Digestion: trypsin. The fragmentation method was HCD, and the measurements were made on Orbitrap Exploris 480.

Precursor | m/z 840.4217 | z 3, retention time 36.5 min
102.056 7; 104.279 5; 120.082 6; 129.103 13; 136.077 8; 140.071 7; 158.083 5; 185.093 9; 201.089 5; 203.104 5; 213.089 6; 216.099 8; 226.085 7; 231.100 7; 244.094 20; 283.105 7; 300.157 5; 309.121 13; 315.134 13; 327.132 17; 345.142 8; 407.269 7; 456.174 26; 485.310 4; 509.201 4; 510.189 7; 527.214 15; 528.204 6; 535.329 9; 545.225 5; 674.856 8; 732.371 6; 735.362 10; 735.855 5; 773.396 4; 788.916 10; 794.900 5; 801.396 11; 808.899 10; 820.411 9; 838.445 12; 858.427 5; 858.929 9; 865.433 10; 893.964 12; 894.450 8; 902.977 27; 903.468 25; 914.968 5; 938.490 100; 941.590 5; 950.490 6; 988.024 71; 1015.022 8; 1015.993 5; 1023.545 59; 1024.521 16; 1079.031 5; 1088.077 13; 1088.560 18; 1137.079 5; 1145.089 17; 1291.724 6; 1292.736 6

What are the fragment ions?
102.056: a1+, 120.082: Imm-F, 129.103: y1-H2O+, 136.077: Imm-Y, 201.089: internal EA, 203.104: a2+, 213.089: b2-H2O+, 216.099: internal TN, 226.085: internal NE-H2O, 231.100: b2+, 244.094: internal NE, 300.157: internal EAV, 315.134: internal NEA, 327.132: b3-H2O+, 345.142: b3+, 407.269: y3+, 456.174: b4-H2O+, 527.214: b5-H2O+, 528.204: b5-NH3+, 535.329: y4+, 545.225: b5+, 674.856: y10++, 732.371: y11++, 788.916: y12++, 838.445: y13++, 893.964: y14-H2O++, 894.450: y14-NH3++, 902.977: y14++, 938.490: y15++, 988.024: y16++, 1015.022: y17-NH3++, 1023.545: y17++, 1088.077: y18++, 1145.089: y19++

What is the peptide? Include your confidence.
ETNEAVAEVLDEYDRHIQFIK [99%]

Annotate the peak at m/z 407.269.
The signal at m/z 407.269 corresponds to y3+, namely the last 3 residues (FIK), charge 1+.

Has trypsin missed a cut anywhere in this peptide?
Count: 1. Location: after R15.

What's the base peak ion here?
The peak at m/z 938.490 is assigned to y15++, which represents the last 15 residues (AEVLDEYDRHIQFIK), charge 2+.